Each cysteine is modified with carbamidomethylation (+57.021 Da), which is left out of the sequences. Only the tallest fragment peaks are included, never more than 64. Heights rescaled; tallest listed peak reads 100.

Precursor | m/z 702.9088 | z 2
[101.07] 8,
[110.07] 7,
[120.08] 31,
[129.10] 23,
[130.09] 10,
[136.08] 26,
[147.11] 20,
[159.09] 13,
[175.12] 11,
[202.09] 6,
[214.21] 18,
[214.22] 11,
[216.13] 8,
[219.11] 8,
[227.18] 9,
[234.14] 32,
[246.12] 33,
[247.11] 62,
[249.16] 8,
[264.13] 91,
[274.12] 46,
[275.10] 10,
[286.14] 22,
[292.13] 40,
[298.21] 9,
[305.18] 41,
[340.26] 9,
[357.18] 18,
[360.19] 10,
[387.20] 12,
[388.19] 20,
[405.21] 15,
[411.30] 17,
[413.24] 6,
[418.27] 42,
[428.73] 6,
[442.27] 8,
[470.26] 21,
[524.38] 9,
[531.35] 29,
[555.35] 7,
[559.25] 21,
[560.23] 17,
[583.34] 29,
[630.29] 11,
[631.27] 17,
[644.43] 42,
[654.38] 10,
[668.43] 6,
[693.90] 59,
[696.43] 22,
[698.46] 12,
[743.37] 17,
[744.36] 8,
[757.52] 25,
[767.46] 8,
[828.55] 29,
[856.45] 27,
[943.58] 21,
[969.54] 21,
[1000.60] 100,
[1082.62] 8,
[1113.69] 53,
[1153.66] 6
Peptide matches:
#1 QYIGDAILLLASK: possible, 50%
#2 QYIGDAILILASK: possible, 50%
Fragment assignments for the leading candidate: a1 at 101.07 | y1-H2O at 129.10 | y1-NH3 at 130.09 | imm(Y) at 136.08 | y1 at 147.11 | y2-H2O at 216.13 | IL internal at 227.18 | y2 at 234.14 | a2 at 264.13 | b2-H2O at 274.12 | b2-NH3 at 275.10 | IGD internal at 286.14 | b2 at 292.13 | AIL internal at 298.21 | y3 at 305.18 | ILL internal at 340.26 | IGDA internal at 357.18 | b3-H2O at 387.20 | b3-NH3 at 388.19 | b3 at 405.21 | AILL internal at 411.30 | DAIL internal at 413.24 | y4 at 418.27 | y5 at 531.35 | b5-H2O at 559.25 | b5-NH3 at 560.23 | b6-H2O at 630.29 | b6-NH3 at 631.27 | y6 at 644.43 | precursor-H2O++ at 693.90 | b7-H2O at 743.37 | b7-NH3 at 744.36 | y7 at 757.52 | y8 at 828.55 | b8-H2O at 856.45 | y9 at 943.58 | b9-H2O at 969.54 | y10 at 1000.60 | b10-H2O at 1082.62 | y11 at 1113.69 | b11-H2O at 1153.66

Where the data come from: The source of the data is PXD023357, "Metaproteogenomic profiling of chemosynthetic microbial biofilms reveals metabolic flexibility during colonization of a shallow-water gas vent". Conditions of this sample: organism: microbial mat metagenome (Epsilon- and Gammaproteobacteria); material: filamentous microbial biofilm; setting: shallow-water marine gas vent, about 3 m depth; extract: total protein, Laemmli buffer and urea, in-gel trypsin digest; method: label-free nanoLC-MS/MS, C18, Q Exactive HF, data-dependent acquisition. The proteins underwent trypsin digestion.